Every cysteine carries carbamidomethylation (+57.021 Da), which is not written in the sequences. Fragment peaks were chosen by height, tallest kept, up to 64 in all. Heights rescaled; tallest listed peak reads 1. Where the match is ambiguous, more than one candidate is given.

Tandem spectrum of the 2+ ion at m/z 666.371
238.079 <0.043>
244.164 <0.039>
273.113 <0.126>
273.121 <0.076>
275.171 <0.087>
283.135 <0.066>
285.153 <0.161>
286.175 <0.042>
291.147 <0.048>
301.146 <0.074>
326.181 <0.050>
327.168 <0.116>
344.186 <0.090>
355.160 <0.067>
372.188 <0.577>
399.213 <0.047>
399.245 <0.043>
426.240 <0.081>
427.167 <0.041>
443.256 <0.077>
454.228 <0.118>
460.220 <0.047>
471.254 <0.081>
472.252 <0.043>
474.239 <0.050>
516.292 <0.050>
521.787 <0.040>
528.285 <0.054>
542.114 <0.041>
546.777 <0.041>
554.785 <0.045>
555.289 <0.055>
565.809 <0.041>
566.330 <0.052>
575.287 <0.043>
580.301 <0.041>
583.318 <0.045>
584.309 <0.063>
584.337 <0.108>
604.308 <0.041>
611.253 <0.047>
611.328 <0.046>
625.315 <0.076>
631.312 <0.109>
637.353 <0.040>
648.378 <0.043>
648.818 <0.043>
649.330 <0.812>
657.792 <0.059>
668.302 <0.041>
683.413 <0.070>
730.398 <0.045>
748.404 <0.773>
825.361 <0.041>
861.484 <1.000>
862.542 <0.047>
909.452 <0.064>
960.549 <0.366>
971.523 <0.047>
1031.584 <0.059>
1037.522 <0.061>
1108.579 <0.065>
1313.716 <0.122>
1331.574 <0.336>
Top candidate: VSNAVIVPNYGAK
Match confidence: almost certain
Molecular formula: C60H98N16O18; Monoisotopic mass: 1330.7245 Da; Matched intensity: 62%; Bonds covered: 6 of 12; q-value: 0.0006; Source protein: Ferredoxin subunit of nitrite reductase or a ring-hydroxylating dioxygenase (SAMN05444388_101341, A0A1M5GBM2); Location: 51-63
Marked peaks:
m/z 861.484: y8
m/z 649.330: y6
m/z 748.404: y7
m/z 372.188: b4
m/z 960.549: y9
m/z 285.153: int. NAV
m/z 454.228: b5-17
m/z 584.337: b6
m/z 275.171: y3
m/z 471.254: b5
m/z 273.121: int. SNA
m/z 301.146: b3
m/z 683.413: b7
m/z 355.160: b4-17
m/z 283.135: b3-18
m/z 1031.584: y10
m/z 566.330: b6-18
m/z 516.292: y10^2+

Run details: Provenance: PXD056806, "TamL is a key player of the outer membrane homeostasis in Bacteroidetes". This sample is of Flavobacterium johnsoniae origin. The study asks what the TamA-like lipoprotein TamL does in the Bacteroidota Flavobacterium johnsoniae, using an IPTG-controlled TamL depletion strain. Cells were grown with IPTG (TamL expressed) or without it (TamL depleted), and outer membrane fractions and outer membrane vesicles were compared by label-free proteomics, with lipidomics and pull-downs as further analyses. Proteins were subjected to digestion with trypsin. The experiment used timsTOF Pro as its mass spectrometer.